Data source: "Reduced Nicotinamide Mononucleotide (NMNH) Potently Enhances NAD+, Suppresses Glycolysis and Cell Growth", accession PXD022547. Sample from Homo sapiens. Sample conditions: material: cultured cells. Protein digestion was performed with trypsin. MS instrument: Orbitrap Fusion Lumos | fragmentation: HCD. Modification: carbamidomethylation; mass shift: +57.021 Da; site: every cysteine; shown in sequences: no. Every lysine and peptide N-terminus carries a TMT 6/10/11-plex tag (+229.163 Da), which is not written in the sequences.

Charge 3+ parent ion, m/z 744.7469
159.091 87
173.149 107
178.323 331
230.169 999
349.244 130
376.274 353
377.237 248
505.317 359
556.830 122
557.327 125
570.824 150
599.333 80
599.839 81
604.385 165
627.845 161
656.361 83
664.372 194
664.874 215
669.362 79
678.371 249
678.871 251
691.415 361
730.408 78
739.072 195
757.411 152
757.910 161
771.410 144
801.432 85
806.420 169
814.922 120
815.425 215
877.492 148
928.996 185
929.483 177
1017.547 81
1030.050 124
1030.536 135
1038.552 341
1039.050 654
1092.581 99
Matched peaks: 230.169 tag ion, 691.415 y4, 505.317 y2, 376.274 y1, 678.871 b8^2+i, 678.371 b8^2, 377.237 b1, 815.425 b10^2+i, 739.072 prec-NH3^3, 806.420 b10-NH3^2, 604.385 y3, 627.845 b7^2, 570.824 b5^2, 877.492 y5, 771.410 b9^2, 349.244 a1, 814.922 b10^2, 1092.581 y8, 159.091 W immonium, 1017.547 y7-H2O, 599.839 b6^2+i, 599.333 b6^2, 669.362 b8-H2O^2
Peptide: FYKNEGGTWSVEK - confident
PTMs: only the fixed ones | Calculated monoisotopic mass: 2231.2195 Da | Precursor mass error: -0.3 ppm | Bonds covered: 9 of 12 | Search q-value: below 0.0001 | From protein: Methanethiol oxidase (SELENBP1, Q13228) | Protein positions: 277-289 | Order not shown by the fragments: Y2-E5